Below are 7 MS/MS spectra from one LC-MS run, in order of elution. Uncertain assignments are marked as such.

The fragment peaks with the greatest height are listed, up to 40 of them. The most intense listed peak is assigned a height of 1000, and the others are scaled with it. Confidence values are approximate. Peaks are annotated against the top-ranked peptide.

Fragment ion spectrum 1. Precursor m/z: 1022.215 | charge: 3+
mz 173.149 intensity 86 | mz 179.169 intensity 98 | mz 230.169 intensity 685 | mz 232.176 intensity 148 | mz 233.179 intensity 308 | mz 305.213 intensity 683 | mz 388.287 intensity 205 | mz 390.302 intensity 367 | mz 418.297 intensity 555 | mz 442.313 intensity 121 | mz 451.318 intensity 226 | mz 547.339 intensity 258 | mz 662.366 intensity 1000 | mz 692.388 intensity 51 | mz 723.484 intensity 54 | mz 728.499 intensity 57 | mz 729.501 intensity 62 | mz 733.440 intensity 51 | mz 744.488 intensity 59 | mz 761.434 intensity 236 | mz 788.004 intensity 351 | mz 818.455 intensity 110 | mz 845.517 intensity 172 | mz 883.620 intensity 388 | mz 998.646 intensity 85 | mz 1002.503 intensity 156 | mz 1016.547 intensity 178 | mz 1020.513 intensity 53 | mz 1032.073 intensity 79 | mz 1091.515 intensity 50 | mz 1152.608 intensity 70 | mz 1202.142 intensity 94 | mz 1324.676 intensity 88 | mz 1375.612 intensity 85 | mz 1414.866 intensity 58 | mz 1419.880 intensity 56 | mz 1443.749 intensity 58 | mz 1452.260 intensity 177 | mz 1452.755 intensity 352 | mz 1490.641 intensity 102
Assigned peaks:
451.318	y1
883.620	y2
442.313	y2^2
998.646	y3
744.488	y5^2
788.004	y6^2
845.517	y7^2
1032.073	y10^2
1152.608	y13^2
1202.142	y14^2
418.297	b1
547.339	b2
662.366	b3
761.434	b4
818.455	b5
1002.503	b7
1375.612	b10
1490.641	b11
1091.515	b15^2
390.302	a1
733.440	a4
1016.547	prec-NH3^3
692.388	int(DSGK[TMTpro])
305.213	tag ion
Candidates, best first:
1. [TMTpro]-IEDVGS[Dehydrated]DEEDDSGK[TMTpro]DK[TMTpro]K[TMTpro]	0.80

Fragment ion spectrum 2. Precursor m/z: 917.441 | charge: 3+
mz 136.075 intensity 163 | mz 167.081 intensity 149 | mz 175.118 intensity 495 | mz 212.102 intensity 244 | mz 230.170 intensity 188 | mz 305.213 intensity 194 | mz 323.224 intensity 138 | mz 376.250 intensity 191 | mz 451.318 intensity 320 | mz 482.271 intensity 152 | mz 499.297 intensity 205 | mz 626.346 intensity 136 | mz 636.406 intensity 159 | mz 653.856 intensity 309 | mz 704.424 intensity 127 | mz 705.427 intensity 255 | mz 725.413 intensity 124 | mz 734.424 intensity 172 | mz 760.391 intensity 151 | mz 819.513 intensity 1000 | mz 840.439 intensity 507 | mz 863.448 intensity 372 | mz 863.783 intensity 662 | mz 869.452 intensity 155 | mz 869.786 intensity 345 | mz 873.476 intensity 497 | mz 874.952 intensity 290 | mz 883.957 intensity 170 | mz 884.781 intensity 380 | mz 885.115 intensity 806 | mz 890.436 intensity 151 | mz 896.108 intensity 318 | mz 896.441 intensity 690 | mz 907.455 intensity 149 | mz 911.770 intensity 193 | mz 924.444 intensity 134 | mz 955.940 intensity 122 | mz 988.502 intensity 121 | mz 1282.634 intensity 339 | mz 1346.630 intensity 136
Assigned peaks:
175.118	y1
499.297	y4
760.391	y7
873.476	y8
988.502	y9
1346.630	y12
955.940	y17^2
376.250	b1
626.346	b3
725.413	b4
840.439	b5
482.271	y4-NH3
1282.634	y12-CH4SO
653.856	b10-H3PO4^2
890.436	b14-H3PO4^2
884.781	prec-H3PO4^3
896.108	prec-CH4SO^3
911.770	prec-NH3^3
136.075	imm(Y)
305.213	tag ion
885.115	prec-H3PO4^3 iso1
896.441	prec-CH4SO^3 iso1
Candidates, best first:
1. [TMTpro]-AYSVN[Deamidated]GALRS[Phospho]PNM[Oxidation]DISSSPNIR	0.90

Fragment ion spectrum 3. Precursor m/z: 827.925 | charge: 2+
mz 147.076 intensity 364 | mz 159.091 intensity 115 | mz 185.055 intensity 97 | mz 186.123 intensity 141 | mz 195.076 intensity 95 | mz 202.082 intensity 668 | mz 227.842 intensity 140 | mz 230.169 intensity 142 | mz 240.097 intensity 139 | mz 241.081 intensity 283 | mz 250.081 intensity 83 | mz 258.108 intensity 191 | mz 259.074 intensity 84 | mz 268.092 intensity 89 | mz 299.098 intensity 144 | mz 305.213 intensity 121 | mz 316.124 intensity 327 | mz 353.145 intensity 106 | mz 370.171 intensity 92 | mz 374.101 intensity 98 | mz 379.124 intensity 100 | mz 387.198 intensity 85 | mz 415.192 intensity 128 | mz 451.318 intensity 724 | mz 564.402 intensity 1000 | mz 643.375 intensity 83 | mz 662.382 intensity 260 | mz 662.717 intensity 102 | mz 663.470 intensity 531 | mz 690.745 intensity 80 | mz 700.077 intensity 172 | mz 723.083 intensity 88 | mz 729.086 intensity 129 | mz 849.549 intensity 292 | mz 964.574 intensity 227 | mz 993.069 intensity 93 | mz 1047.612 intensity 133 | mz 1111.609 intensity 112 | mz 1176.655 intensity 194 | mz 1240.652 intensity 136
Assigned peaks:
451.318	y1
564.402	y2
663.470	y3
849.549	y4
964.574	y5
1111.609	y6
1240.652	y7
202.082	b2
316.124	b3
415.192	b4
1047.612	y6-CH4SO
1176.655	y7-CH4SO
185.055	b2-NH3
299.098	b3-NH3
387.198	a4
159.091	imm(W)
305.213	tag ion
Candidates, best first:
1. SNNVEM[Oxidation]DWVLK[TMTpro]	0.99

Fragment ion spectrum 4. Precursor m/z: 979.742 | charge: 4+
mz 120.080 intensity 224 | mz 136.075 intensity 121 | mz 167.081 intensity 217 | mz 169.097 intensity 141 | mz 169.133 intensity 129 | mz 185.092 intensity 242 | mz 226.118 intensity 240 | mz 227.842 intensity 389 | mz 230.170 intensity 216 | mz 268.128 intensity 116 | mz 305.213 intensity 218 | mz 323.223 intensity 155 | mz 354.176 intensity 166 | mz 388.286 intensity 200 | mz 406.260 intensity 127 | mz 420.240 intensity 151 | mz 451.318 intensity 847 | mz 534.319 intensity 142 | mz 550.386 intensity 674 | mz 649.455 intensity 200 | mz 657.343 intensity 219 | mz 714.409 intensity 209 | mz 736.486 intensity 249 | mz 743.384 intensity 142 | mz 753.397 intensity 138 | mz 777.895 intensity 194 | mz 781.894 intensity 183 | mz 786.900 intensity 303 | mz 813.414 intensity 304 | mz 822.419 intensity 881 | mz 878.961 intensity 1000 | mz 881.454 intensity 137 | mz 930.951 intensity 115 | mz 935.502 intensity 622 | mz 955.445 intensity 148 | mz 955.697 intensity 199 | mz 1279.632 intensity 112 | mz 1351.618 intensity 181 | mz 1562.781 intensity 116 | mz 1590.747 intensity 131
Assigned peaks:
451.318	y1
550.386	y2
649.455	y3
736.486	y4
420.240	b1
657.343	b7^2
743.384	b9^2
786.900	b10^2
822.419	b11^2
878.961	b12^2
935.502	b13^2
1279.632	y9-H2O
1562.781	y12-H3PO4
781.894	y12-H3PO4^2
777.895	b10-H2O^2
813.414	b11-H2O^2
167.081	int(PS-H2O)
185.092	int(PS)
305.213	tag ion
Candidates, best first:
1. [TMTpro]-N[Deamidated]K[TMTpro]DSGSDTASAIIPSTTPS[Phospho]VDSDDESVVK[TMTpro]	0.90

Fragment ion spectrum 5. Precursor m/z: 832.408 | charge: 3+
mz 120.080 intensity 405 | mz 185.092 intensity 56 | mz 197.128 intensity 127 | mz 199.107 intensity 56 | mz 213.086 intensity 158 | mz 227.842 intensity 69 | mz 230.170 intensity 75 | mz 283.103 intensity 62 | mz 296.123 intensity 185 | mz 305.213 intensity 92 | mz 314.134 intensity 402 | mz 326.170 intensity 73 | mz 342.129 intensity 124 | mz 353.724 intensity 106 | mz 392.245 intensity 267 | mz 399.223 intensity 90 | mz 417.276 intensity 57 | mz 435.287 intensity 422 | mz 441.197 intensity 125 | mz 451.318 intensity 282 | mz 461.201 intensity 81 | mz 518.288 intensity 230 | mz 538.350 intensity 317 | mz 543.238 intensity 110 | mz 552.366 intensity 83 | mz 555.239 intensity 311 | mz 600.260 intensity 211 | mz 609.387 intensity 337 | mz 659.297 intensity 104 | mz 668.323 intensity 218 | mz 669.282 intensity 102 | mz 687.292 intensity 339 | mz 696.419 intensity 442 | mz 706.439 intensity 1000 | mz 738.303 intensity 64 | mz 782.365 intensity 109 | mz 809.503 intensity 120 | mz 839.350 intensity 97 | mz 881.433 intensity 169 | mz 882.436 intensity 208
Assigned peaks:
451.318	y1
552.366	y2
609.387	y3
706.439	y4
353.724	y4^2
392.245	b1
543.238	b2
600.260	b3
687.292	b4
669.282	b4-H2O
659.297	a4
185.092	int(PD-CO)
199.107	int(TP)
213.086	int(PD)
296.123	int(TPD-H2O)
314.134	int(TPD)
326.170	int(DIP)
342.129	int(PDE)
461.201	int(FPTD)
120.080	imm(F)
305.213	tag ion
Candidates, best first:
1. [TMTpro]-SC[Trioxidation]GSSTPDEFPTDIPGTK[TMTpro]	0.40

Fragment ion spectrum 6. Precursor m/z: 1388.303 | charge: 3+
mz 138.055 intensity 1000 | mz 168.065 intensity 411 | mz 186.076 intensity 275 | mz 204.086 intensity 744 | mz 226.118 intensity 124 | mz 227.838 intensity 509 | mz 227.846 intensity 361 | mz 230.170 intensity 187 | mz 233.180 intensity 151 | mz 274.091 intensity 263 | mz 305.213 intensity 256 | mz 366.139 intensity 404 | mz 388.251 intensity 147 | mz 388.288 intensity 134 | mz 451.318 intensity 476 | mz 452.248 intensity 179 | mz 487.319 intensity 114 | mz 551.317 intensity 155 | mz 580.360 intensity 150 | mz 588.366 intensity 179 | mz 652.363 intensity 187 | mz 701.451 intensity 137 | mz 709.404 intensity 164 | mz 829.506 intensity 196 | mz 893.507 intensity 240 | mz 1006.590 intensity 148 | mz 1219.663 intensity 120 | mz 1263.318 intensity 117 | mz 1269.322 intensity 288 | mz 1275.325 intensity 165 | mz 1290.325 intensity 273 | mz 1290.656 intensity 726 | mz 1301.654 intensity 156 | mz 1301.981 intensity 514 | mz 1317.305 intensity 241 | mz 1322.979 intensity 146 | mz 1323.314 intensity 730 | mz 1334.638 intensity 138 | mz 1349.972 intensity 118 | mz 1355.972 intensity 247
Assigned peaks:
451.318	y1
580.360	y2
709.404	y3
452.248	b1
551.317	b2
652.363	b3
893.507	b5
1006.590	b6
487.319	b2-CH4SO
588.366	b3-CH4SO
701.451	b4-CH4SO
829.506	b5-CH4SO
305.213	tag ion
Candidates, best first:
1. [TMTpro]-M[Oxidation]VTLQLLNQQEQEK[TMTpro]EES[Phospho]S[Phospho]S[Phospho]EEEEEK[TMTpro]	0.65

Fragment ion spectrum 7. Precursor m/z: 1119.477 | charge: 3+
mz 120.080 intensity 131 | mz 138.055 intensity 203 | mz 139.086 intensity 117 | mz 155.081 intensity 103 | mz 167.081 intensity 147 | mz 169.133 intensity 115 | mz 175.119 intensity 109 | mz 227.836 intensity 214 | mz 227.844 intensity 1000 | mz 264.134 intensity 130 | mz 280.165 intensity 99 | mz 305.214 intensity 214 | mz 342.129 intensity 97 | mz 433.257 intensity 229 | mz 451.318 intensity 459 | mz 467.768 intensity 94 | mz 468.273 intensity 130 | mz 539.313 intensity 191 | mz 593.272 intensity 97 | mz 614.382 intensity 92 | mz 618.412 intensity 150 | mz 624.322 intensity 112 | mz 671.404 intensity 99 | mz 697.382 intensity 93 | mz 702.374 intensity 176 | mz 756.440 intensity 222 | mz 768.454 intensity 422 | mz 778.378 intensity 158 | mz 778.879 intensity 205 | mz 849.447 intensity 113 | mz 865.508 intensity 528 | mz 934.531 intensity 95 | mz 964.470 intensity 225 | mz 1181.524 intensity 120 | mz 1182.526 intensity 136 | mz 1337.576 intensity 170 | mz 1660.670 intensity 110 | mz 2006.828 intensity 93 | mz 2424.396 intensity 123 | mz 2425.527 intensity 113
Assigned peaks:
451.318	y1
614.382	y2
671.404	y3
768.454	y4
865.508	y5
433.257	y5^2
468.273	b1
539.313	b2
702.374	b3
849.447	b4
934.531	y6-H3PO4
467.768	y6-H3PO4^2
778.378	y11-H3PO4^2
120.080	imm(F)
305.214	tag ion
778.879	y11-H3PO4^2 iso1
Candidates, best first:
1. [TMTpro]-YAYFNGC[Carbamidomethyl]SS[Phospho]PTAPLS[Phospho]PM[Oxidation]S[Phospho]PPGYK[TMTpro]	0.55
2. [TMTpro]-YAYFNGC[Carbamidomethyl]SSPT[Phospho]APLS[Phospho]PM[Oxidation]S[Phospho]PPGYK[TMTpro]	0.20
3. [TMTpro]-YAYFNGC[Carbamidomethyl]S[Phospho]SPTAPLS[Phospho]PM[Oxidation]S[Phospho]PPGYK[TMTpro]	0.15

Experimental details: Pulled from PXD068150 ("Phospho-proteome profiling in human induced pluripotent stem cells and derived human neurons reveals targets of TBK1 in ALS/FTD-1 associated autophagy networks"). The sample is from Homo sapiens. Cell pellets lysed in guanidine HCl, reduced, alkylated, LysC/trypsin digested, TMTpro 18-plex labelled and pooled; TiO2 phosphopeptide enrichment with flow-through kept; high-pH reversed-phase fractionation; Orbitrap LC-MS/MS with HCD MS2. Sample details: method: TMTpro 18-plex, Orbitrap HCD MS2. The proteins had been digested by trypsin. The fragmentation method was HCD.